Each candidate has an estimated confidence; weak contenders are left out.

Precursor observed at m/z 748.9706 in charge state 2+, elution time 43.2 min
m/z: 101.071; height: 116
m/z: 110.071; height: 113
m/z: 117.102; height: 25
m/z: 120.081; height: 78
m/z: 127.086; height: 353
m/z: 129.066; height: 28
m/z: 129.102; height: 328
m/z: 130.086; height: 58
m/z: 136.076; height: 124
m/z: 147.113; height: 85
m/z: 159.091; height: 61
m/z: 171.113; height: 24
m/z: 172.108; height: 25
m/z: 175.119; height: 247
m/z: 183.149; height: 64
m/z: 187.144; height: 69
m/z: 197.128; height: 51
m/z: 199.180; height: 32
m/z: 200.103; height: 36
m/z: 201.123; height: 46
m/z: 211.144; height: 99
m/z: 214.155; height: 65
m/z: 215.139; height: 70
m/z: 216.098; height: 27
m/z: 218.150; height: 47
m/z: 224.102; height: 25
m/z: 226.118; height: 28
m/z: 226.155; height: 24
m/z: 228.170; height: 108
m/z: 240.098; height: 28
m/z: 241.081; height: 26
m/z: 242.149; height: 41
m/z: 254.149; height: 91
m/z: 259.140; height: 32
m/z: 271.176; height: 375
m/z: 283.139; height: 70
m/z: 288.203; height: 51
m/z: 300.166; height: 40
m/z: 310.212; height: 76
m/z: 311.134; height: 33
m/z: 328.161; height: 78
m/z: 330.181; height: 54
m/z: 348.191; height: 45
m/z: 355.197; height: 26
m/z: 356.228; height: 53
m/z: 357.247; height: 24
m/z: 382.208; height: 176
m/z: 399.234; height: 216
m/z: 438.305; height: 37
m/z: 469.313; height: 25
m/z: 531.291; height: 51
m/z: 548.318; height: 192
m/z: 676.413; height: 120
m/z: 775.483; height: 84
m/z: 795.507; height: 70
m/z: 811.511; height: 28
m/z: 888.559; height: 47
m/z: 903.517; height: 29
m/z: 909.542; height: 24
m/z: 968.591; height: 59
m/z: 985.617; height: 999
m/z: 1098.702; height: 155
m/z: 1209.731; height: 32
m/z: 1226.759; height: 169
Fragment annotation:
- y1, 175.119
- y2, 288.203
- y4, 548.318
- y5, 676.413
- y6, 775.483
- y7, 888.559
- y8, 985.617
- y9, 1098.702
- y10, 1226.759
- b2, 271.176
- b3, 399.234
- b10, 1209.731
- y4-NH3, 531.291
- y8-NH3, 968.591
- b2-NH3, 254.149
- b3-NH3, 382.208
- int. LP-CO, 183.149
- int. LP, 211.144
- int. QL-CO, 214.155
- int. KP, 226.155
- int. VK, 228.170
- int. QL, 242.149
- int. PLV, 310.212
- int. PLVK, 438.305
- imm. Q, 101.071
- imm. Y, 136.076
Suggested sequence: (carb)-VKQLPLVKPYLR (confidence 99%)
Formula: C71H121N19O16
Bond coverage: 9 of 11
Source protein: Clathrin heavy chain 1 (CLTC, Q00610)
Position in protein: 1442-1453
Protein's organism: Homo sapiens
Observed mass: 1495.927 Da
Order not shown by the fragments: V1-K2, P9-Y10

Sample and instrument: The sample material stems from Homo sapiens. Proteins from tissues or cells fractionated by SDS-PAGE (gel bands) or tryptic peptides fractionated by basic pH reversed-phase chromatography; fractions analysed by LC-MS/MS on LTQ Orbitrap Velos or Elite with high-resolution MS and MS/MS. Conditions of this sample: clinical group: histologically normal; time: adult; material: CD4+ T cells; extract: SDS-PAGE gel protein fractionation; method: gel fractionation, LTQ Orbitrap Velos; fraction: 38. Digestion of the proteins employed trypsin. These are HCD spectra.